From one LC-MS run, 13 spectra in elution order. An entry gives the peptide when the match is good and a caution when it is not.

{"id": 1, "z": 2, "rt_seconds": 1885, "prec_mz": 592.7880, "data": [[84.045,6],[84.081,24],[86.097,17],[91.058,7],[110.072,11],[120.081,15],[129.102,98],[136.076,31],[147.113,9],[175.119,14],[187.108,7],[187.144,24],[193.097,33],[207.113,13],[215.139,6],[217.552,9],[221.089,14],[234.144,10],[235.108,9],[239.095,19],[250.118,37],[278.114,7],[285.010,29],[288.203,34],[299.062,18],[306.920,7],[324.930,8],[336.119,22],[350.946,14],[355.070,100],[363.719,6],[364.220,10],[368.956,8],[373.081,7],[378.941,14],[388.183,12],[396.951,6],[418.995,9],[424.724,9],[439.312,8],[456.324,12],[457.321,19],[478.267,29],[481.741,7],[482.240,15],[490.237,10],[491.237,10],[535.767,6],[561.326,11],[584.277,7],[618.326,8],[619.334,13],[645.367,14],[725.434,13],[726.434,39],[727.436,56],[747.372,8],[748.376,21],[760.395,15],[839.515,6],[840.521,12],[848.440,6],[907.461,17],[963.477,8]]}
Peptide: NYFDGEGKVR (prob. 0.90)
Mods: none | Molecular formula: C52H77N15O17 | Precursor error: -0.6 ppm
Ions assigned: 250.118 [a2]; 136.076 [imm Y]; 84.081 [imm K-NH3]; 907.461 [y8]; 760.395 [y7]; 120.081 [imm F]; 645.367 [y6]; 175.119 [y1]; 278.114 [b2]; 584.277 [precursor-NH3²⁺]; 84.045 [imm E-H2O]; 535.767 [y9²⁺]

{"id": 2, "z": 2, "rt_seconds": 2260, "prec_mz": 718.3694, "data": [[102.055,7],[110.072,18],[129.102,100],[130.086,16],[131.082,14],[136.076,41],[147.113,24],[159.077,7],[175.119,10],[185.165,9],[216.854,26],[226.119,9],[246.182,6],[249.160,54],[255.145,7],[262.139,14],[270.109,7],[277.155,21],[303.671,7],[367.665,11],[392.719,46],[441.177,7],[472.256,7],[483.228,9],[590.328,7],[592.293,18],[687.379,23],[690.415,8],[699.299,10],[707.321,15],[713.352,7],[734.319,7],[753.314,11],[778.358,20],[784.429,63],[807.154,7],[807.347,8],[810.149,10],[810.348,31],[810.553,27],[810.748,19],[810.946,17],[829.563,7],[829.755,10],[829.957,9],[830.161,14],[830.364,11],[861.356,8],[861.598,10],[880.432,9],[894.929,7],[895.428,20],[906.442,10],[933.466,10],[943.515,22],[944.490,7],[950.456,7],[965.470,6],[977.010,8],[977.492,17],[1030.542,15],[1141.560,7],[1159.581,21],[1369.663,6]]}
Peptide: YIESPDVEKEVK (prob. 0.90)
Mods: none | Molecular formula: C64H102N14O23 | Precursor error: +0.0 ppm
Ions assigned: 129.102 [y1-H2O]; 249.160 [a2]; 136.076 [imm Y]; 147.113 [y1]; 943.515 [y8]; 1159.581 [y10]; 277.155 [b2]; 130.086 [y1-NH3]; 1030.542 [y9]; 102.055 [imm E]; 472.256 [y8²⁺]; 246.182 [y2]

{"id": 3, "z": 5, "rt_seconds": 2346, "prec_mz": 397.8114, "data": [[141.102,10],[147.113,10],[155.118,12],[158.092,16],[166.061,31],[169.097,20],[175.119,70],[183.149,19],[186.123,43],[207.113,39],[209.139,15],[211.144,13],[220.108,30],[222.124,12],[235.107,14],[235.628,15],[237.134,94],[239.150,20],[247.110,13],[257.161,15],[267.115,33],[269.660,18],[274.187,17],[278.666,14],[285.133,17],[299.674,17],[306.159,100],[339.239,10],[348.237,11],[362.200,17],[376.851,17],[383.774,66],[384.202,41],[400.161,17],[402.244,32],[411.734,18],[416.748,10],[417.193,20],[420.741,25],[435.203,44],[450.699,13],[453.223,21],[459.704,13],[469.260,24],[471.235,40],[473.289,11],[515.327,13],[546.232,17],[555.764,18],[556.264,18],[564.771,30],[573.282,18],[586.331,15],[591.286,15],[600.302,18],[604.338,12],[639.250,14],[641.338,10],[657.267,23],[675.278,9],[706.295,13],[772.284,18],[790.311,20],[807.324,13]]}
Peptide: VHFSIGKAPLKDEQEMR (prob. 0.99)
Mods: none | Molecular formula: C87H141N25O26S | Precursor error: +0.3 ppm
Ions assigned: 306.159 [y2]; 237.134 [b2]; 175.119 [y1]; 435.203 [y3]; 186.123 [int(GK)]; 384.202 [b3]; 471.235 [b4]; 207.113 [int(FS-CO)]; 564.771 [y9-NH3²⁺]; 420.741 [b8²⁺]; 469.260 [b9²⁺]; 453.223 [b4-H2O]; 169.097 [int(AP)]; 417.193 [y3-H2O]; 790.311 [y6-NH3]; 183.149 [int(PL-CO)]; 411.734 [b8-H2O²⁺]; 573.282 [y9²⁺]; 546.232 [y4-NH3]; 285.133 [int(HF)]; 158.092 [y1-NH3]; 209.139 [a2]; 257.161 [int(GKA)]; 235.107 [int(FS)]; 459.704 [y7-NH3²⁺]; 807.324 [y6]; 211.144 [int(PL)]; 141.102 [int(AP-CO)]; 339.239 [int(PLK)]; 641.338 [b6]; 675.278 [y5-NH3]

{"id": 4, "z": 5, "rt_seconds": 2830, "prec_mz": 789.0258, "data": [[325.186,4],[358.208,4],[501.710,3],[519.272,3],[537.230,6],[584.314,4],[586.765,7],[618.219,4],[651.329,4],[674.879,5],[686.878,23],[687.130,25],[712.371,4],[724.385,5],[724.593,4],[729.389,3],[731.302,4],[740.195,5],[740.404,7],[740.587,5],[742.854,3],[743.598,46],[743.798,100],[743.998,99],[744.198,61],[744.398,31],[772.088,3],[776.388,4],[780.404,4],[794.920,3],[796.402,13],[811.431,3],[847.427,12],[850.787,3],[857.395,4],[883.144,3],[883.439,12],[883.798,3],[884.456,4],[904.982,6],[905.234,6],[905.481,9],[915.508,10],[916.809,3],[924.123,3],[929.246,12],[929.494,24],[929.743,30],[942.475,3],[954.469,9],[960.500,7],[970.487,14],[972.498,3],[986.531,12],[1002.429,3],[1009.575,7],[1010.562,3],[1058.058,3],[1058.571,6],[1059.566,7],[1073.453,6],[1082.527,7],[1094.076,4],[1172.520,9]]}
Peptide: NLPPSGTVSSSGIPPHVKAPVSQPRVDAKPEVQSQPPR (prob. 0.90)
Mods: none | Molecular formula: C172H282N52O54 | Precursor error: +0.2 ppm
Ions assigned: 743.798 [y36⁵⁺ 13C]; 743.998 [y36⁵⁺ 13C2]; 744.198 [y36⁵⁺ 13C3]; 743.598 [y36⁵⁺]; 915.508 [y25³⁺]; 905.481 [b19-NH3²⁺]; 904.982 [b19-H2O²⁺]; 325.186 [b3]; 712.371 [y6]; 584.314 [y5]; 850.787 [y23³⁺]; 519.272 [y9²⁺]; 794.920 [y14-H2O²⁺]; 883.144 [y24³⁺]; 1058.058 [y19²⁺]; 811.431 [y7]; 772.088 [y21³⁺]; 729.389 [y20³⁺]

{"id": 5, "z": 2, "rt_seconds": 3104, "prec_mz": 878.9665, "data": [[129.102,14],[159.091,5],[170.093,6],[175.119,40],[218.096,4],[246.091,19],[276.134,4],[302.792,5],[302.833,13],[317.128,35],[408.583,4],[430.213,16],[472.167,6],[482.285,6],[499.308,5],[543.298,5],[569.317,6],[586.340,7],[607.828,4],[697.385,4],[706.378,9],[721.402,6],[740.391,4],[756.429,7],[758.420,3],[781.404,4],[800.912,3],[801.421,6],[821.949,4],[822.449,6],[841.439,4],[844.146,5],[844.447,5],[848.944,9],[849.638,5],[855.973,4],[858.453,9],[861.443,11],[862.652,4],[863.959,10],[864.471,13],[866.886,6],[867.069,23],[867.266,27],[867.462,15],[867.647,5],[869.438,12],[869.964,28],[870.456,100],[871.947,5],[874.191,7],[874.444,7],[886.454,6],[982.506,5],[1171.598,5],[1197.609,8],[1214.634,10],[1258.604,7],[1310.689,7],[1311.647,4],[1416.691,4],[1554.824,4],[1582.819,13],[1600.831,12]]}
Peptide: NMALLSQLYHSPARR (prob. 0.99)
Mods: none | Molecular formula: C76H125N25O21S | Precursor error: -1.0 ppm
Ions assigned: 870.456 [precursor-NH3²⁺]; 175.119 [y1]; 317.128 [b3]; 869.964 [precursor-H2O²⁺]; 246.091 [b2]; 430.213 [b4]; 1582.819 [b14]; 869.438 [y7-NH3]; 1214.634 [y10]; 706.378 [y6-NH3]; 1197.609 [y10-NH3]; 586.340 [y5]; 1310.689 [y11-NH3]; 756.429 [y13²⁺]; 1258.604 [b11]; 569.317 [y5-NH3]; 886.454 [y7]; 482.285 [y4-NH3]; 822.449 [y14²⁺ 13C]; 1171.598 [b10]; 982.506 [y8-NH3]; 543.298 [b5]; 499.308 [y4]; 218.096 [a2]; 1554.824 [a14]; 607.828 [y10²⁺]; 821.949 [y14²⁺]

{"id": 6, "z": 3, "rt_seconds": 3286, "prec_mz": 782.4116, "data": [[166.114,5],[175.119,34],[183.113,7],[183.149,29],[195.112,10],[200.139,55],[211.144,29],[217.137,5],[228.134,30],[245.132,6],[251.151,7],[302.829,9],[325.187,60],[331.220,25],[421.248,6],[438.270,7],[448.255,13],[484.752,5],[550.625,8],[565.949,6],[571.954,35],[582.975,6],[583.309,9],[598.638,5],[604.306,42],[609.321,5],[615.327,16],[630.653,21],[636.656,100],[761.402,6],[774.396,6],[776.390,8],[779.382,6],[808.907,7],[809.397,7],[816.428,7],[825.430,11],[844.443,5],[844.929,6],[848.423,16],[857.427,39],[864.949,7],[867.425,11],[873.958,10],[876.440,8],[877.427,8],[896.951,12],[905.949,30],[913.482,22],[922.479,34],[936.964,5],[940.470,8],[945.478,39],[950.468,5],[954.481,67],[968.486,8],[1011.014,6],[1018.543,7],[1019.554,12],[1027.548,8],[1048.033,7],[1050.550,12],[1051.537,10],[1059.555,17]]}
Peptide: NLPLPPPPPPRGGDLM(+15.99)AYDRR (prob. 0.99)
Mods: oxidation on M16 | Molecular formula: C104H165N31O29S | Precursor error: +0.8 ppm
Ions assigned: 954.481 [y17²⁺]; 325.187 [b3]; 200.139 [a2]; 857.427 [y15²⁺]; 945.478 [y17-H2O²⁺]; 922.479 [y17-CH4SO²⁺]; 175.119 [y1]; 228.134 [b2]; 905.949 [y16²⁺]; 183.149 [int(LP-CO)]; 211.144 [int(LP)]; 331.220 [y2]; 1059.555 [y19²⁺]; 848.423 [y15-H2O²⁺]; 1050.550 [y19-H2O²⁺]; 896.951 [y16-H2O²⁺]; 825.430 [y15-CH4SO²⁺]; 195.112 [int(PP)]; 873.958 [y16-CH4SO²⁺]; 1027.548 [y19-CH4SO²⁺]; 940.470 [y7]; 438.270 [b4]; 808.907 [y14²⁺]; 1011.014 [y18²⁺]; 421.248 [b4-NH3]; 166.114 [y2²⁺]

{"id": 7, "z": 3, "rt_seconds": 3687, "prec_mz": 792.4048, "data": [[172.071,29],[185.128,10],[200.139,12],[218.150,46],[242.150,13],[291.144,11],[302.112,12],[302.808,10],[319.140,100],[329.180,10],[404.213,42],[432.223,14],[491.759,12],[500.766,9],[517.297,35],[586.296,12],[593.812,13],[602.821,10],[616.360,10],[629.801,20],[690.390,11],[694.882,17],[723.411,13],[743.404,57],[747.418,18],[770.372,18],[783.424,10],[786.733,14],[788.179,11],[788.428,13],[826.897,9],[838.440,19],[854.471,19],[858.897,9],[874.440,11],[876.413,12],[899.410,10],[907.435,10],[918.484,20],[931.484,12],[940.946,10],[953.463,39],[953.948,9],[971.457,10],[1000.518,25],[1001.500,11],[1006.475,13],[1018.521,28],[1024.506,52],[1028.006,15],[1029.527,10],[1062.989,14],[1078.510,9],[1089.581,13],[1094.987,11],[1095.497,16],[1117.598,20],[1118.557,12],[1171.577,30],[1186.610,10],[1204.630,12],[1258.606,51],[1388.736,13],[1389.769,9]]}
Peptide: LGSRLYGPSSVSFADDFVRSSK (prob. 0.99)
Mods: none | Molecular formula: C105H163N29O34 | Precursor error: +0.4 ppm
Ions assigned: 1024.506 [y9]; 1258.606 [y11]; 953.463 [y8]; 1171.577 [y10]; 1018.521 [b10]; 1000.518 [b10-H2O]; 629.801 [y11²⁺]; 1117.598 [b11]; 838.440 [y7]; 747.418 [b7]; 1028.006 [b19²⁺]; 786.733 [precursor-NH3³⁺]; 723.411 [y6]; 593.812 [b12-H2O²⁺]; 1204.630 [b12]; 931.484 [b9]; 586.296 [y10²⁺]; 1001.500 [b10-NH3]; 690.390 [b6]; 1186.610 [b12-H2O]; 940.946 [b18-H2O²⁺]; 602.821 [b12²⁺]; 826.897 [b16²⁺]; 500.766 [b10-H2O²⁺]

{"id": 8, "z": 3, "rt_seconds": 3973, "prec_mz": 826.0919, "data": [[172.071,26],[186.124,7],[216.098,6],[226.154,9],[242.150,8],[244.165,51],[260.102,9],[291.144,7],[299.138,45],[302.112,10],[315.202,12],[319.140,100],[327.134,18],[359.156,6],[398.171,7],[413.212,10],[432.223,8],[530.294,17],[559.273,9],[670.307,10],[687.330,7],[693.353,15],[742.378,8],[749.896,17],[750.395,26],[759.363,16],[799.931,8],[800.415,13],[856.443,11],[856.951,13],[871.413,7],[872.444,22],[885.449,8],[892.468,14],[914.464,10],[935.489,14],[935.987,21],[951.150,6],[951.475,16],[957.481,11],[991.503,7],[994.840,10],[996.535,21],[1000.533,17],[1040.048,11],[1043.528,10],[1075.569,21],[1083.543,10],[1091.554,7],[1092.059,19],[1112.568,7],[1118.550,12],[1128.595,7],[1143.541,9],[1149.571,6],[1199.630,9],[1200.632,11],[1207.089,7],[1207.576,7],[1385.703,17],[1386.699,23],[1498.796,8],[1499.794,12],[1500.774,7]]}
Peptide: YYASPSDLLDDKTASPIILHEK (prob. 0.60)
Ions assigned: 299.138 [a2]; 1075.569 [y20²⁺]; 996.535 [y18²⁺]; 1092.059 [b20-H2O²⁺]; 327.134 [b2]; 1040.048 [y19²⁺]; 413.212 [y3]; 398.171 [b3]
Likely interfering peptide: NGFIQSLKDDPSQSANVLGEAQKLNDSQAPK, charge 4, m/z 825.67; its peaks: 172.071 [b2]; 244.165 [y2]; 315.202 [y3]; 319.140 [b3]; 432.223 [b4]; 530.294 [y5]; 759.363 [y7]; 872.444 [y8]; 1118.550 [b10]; 1128.595 [y10]; 1199.630 [y11]; 1385.703 [y13]

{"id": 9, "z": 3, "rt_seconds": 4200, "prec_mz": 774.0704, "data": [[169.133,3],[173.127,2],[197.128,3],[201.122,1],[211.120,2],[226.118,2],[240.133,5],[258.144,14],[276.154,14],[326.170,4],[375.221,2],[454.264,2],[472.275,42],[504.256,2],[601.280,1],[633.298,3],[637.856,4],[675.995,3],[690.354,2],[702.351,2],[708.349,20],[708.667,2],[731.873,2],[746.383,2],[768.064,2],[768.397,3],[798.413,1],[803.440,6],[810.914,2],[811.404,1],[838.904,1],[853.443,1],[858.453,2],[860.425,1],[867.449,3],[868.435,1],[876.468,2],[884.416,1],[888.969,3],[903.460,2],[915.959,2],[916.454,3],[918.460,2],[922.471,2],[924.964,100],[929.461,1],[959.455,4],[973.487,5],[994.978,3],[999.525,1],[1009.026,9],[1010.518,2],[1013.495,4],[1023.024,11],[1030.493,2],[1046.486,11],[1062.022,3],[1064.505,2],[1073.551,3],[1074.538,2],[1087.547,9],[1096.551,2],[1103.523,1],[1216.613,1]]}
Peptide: ARFEELNADLFRGTLDPVEK (prob. 0.99)
Mods: none | Molecular formula: C103H162N28O33 | Precursor error: +1.5 ppm
Ions assigned: 924.964 [b16²⁺]; 472.275 [y4]; 276.154 [y2]; 258.144 [y2-H2O]; 1046.486 [b9]; 1023.024 [b18²⁺]; 1087.547 [b19²⁺]; 973.487 [b17²⁺]; 637.856 [y11²⁺]; 326.170 [int(LDP)]; 916.454 [b16-NH3²⁺]; 169.133 [int(PV-CO)]; 867.449 [b15²⁺]; 768.397 [precursor-NH3³⁺]; 197.128 [int(PV)]; 633.298 [b5]; 915.959 [b16-H2O²⁺]; 731.873 [b12²⁺]; 211.120 [b2-NH3]; 810.914 [b14²⁺]; 504.256 [b4]; 768.064 [precursor-H2O³⁺]; 746.383 [b6]; 858.453 [y8]; 454.264 [y4-H2O]; 860.425 [b7]

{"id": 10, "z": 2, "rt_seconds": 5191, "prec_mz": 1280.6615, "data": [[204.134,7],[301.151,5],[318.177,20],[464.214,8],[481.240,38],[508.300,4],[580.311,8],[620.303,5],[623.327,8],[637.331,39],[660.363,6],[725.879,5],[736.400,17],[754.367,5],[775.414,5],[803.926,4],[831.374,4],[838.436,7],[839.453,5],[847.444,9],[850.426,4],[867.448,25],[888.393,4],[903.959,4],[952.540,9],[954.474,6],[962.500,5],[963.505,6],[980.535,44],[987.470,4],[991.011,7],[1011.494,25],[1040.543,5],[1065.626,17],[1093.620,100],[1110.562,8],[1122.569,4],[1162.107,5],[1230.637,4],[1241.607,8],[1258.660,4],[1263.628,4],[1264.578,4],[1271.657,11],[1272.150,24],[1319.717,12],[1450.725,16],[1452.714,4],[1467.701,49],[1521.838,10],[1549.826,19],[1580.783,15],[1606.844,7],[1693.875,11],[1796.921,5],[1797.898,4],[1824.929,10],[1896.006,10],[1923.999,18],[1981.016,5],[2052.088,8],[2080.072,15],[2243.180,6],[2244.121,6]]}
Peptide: THLRDMIILPEMVGSMVGVYNGK (prob. 0.99)
Mods: none | Molecular formula: C112H186N30O32S3 | Precursor error: +2.8 ppm
Ions assigned: 1093.620 [b9]; 1467.701 [y14]; 980.535 [b8]; 637.331 [y6]; 481.240 [y4]; 1011.494 [y10]; 867.448 [b7]; 1272.150 [precursor-NH3²⁺]; 318.177 [y3]; 1549.826 [b13]; 1923.999 [b17]; 1065.626 [a9]; 736.400 [y7]; 1580.783 [y15]; 2080.072 [b19]; 1319.717 [b11]; 1693.875 [b15]; 1271.657 [precursor-H2O²⁺]; 1521.838 [a13]; 1824.929 [b16]; 847.444 [b15²⁺]; 952.540 [a8]; 2052.088 [a19]; 1241.607 [y12]; 580.311 [y5]; 464.214 [y4-NH3]; 623.327 [b5]; 1110.562 [y11]; 1606.844 [b14]; 838.436 [b15-H2O²⁺]; 991.011 [b18²⁺]; 204.134 [y2]; 954.474 [y9]; 660.363 [b11²⁺]; 963.505 [b8-NH3]; 839.453 [a7]; 301.151 [y3-NH3]; 1981.016 [b18]; 962.500 [b17²⁺]; 620.303 [y6-NH3]; 754.367 [b6]; 1040.543 [b19²⁺]; 725.879 [b12²⁺]; 1796.921 [a16]; 775.414 [b13²⁺]; 850.426 [b7-NH3]; 903.959 [b16-H2O²⁺]; 508.300 [b4]; 803.926 [b14²⁺]

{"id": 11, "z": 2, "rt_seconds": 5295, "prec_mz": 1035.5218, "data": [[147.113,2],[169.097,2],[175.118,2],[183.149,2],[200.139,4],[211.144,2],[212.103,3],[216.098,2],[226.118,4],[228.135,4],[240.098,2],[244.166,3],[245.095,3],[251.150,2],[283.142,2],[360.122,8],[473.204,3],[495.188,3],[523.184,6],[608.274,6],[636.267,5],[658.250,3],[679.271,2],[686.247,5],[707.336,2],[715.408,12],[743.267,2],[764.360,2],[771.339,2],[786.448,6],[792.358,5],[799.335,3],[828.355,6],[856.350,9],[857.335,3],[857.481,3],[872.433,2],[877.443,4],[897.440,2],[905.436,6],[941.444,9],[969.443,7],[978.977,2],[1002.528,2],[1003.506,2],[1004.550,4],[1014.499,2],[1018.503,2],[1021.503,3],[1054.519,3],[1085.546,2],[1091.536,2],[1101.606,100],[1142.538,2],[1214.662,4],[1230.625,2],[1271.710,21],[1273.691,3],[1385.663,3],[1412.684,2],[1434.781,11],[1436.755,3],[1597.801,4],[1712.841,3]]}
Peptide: LPM(+15.99)DYYGIPFAAPTALASR (prob. 0.99)
Mods: oxidation on M3 | Molecular formula: C96H144N22O27S | Precursor error: -0.1 ppm
Ions assigned: 1101.606 [y11]; 1271.710 [y13]; 715.408 [y7]; 1434.781 [y14]; 856.350 [b7]; 941.444 [a8]; 360.122 [int(PM(+15.99)D)]; 969.443 [b8]; 523.184 [int(PM(+15.99)DY)]; 828.355 [a7]; 786.448 [y8]; 608.274 [a5]; 905.436 [b8-CH4SO]; 792.358 [b7-CH4SO]; 636.267 [b5]; 686.247 [int(PM(+15.99)DYY)]; 1004.550 [y10]; 857.481 [y9]; 799.335 [b6]; 245.095 [int(PM(+15.99))]; 1712.841 [y16]; 473.204 [b4]; 169.097 [int(AP)]; 771.339 [a6]; 978.977 [y18²⁺]; 175.118 [y1]; 183.149 [a2]; 211.144 [b2]; 743.267 [int(PM(+15.99)DYYG)]

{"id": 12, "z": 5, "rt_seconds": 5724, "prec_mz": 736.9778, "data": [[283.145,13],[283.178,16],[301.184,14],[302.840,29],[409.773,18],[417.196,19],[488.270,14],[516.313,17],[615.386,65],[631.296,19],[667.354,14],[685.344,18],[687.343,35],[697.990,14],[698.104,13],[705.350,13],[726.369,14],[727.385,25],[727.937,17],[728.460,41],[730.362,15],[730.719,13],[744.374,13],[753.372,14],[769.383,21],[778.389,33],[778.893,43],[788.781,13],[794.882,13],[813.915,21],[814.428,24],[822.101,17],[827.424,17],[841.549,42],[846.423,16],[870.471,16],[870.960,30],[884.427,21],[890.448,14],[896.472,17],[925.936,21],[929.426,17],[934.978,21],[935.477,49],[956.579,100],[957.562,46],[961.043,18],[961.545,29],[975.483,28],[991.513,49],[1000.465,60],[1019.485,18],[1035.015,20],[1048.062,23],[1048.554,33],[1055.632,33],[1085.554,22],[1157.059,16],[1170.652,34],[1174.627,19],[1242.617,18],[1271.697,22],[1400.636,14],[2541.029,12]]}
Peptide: YYMRDVTAIESAWLLELAPHFYQQGTHLSLK (prob. 0.90)
Mods: none | Molecular formula: C171H254N42O47S | Precursor error: +0.8 ppm
Ions assigned: 1000.465 [b8]; 991.513 [y17²⁺]; 778.893 [y13²⁺ 13C]; 778.389 [y13²⁺]; 1048.062 [y18²⁺]; 813.915 [y14²⁺]; 769.383 [y13-H2O²⁺]; 934.978 [y16²⁺]; 1174.627 [y10]; 1019.485 [b17-NH3²⁺]; 929.426 [b7]; 870.471 [y15²⁺]; 1400.636 [b12]
Likely interfering peptide: LSTDVDLIVEVLR, charge 2, m/z 736.42; its peaks: 417.196 [b4]; 516.313 [y4]; 728.460 [y6]; 744.374 [b7]; 841.549 [y7]; 1055.632 [y9]

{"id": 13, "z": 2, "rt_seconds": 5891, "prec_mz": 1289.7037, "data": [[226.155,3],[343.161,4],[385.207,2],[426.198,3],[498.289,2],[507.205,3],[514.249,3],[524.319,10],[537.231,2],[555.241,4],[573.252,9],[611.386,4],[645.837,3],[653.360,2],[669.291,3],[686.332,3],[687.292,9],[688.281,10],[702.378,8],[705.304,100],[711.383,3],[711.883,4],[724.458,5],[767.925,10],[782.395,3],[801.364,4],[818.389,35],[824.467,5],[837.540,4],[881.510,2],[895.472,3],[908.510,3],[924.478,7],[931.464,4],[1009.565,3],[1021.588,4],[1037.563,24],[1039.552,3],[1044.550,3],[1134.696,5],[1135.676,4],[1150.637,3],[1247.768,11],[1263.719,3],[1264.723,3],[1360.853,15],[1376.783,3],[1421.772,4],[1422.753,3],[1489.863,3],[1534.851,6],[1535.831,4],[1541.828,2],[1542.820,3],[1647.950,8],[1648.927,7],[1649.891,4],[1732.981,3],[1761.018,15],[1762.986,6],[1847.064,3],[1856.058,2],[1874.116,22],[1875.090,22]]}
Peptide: AALEEPKGQIPSSLLLLLPTGSTEN (prob. 0.90)
Mods: none | Molecular formula: C114H192N28O39 | Precursor error: +1.0 ppm
Ions assigned: 705.304 [y7]; 818.389 [y8]; 1037.563 [b10]; 1874.116 [b18]; 1761.018 [b17]; 767.925 [b15²⁺]; 688.281 [y7-NH3]; 524.319 [int(PKGQI)]; 573.252 [int(PTGSTE)]; 687.292 [y7-H2O]; 1647.950 [b16]; 702.378 [b14-H2O²⁺]; 924.478 [b9]; 1534.851 [b15]; 824.467 [b16²⁺]; 343.161 [int(PTGS)]; 1421.772 [b14]; 931.464 [y9]; 801.364 [y8-NH3]; 711.883 [b14²⁺ 13C]; 1150.637 [b23-NH3²⁺]; 711.383 [b14²⁺]; 514.249 [b5]; 507.205 [y5]; 226.155 [int(PK)]; 1009.565 [a10]; 645.837 [b13-H2O²⁺]; 1542.820 [y15 13C]; 1044.550 [y10]; 385.207 [b4]; 1541.828 [y15]; 498.289 [int(PSSLL)]

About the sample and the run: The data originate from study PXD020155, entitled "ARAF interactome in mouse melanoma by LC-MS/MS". The biological material was derived from Mus musculus. The study asks which proteins bind ARAF in NRAS-mutated mouse melanoma cells. Endogenous ARAF was immunoprecipitated from ARAF-only cells (BRAF and CRAF double knockout, 5 replicates) and from control cells with shRNA knockdown of ARAF (4 replicates). The immune complexes were compared by label-free quantitative LC-MS/MS. The proteins had been digested by trypsin. The spectra come from Q Exactive HF-X, and fragmentation was by HCD.